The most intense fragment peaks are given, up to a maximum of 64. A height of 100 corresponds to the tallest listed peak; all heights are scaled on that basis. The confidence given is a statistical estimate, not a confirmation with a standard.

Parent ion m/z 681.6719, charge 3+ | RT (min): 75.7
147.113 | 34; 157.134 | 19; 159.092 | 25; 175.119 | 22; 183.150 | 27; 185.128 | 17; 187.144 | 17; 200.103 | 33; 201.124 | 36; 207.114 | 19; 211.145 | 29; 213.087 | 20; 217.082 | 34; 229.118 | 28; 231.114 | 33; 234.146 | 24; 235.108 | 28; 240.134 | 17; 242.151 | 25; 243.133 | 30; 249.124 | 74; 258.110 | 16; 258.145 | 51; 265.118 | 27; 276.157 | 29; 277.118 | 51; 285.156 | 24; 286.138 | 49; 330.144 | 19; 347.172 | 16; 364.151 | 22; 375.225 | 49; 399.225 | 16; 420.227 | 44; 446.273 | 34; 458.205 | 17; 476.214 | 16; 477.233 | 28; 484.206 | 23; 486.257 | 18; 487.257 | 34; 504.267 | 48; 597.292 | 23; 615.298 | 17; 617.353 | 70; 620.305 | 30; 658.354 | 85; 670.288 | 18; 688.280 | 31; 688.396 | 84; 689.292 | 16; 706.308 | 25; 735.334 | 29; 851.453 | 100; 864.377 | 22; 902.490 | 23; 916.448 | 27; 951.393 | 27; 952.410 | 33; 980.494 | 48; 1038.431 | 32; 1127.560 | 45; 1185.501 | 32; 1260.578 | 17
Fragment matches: 147.113 -> y1 +K, 276.157 -> y2 +E, 375.225 -> y3 +V, 504.267 -> y4 +E, 617.353 -> y5 +L, 688.396 -> y6 +A, 851.453 -> y7 +Y, 980.494 -> y8 +E, 1127.560 -> y9 +F, 277.118 -> b2 +EF, 476.214 -> b4 +AQ, 706.308 -> b6 +ET, 916.448 -> b8 +PL, 258.145 -> y2-H2O, 486.257 -> y4-H2O, 330.144 -> b3-H2O, 458.205 -> b4-H2O, 249.124 -> a2, 347.172 -> internal FAQ, 364.151 -> internal EYA, 477.233 -> internal EYAL, 487.257 -> internal PLFE
ID: EFAQETPLFEYALEVEK (prob. 0.99)
Modified residues: none
Formula: C95H139N19O31
Monoisotopic mass: 2041.9884 Da
Mass error: +2.7 ppm
Share of listed intensity explained: 44%
Backbone bonds with an ion: 12 of 16
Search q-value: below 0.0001
Measured neutral mass: 2041.994 Da
Stretches of unproven order: E1-F2, A3-Q4, E5-T6, P7-L8

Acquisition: Protease: trypsin. MS2 fragmentation method: HCD.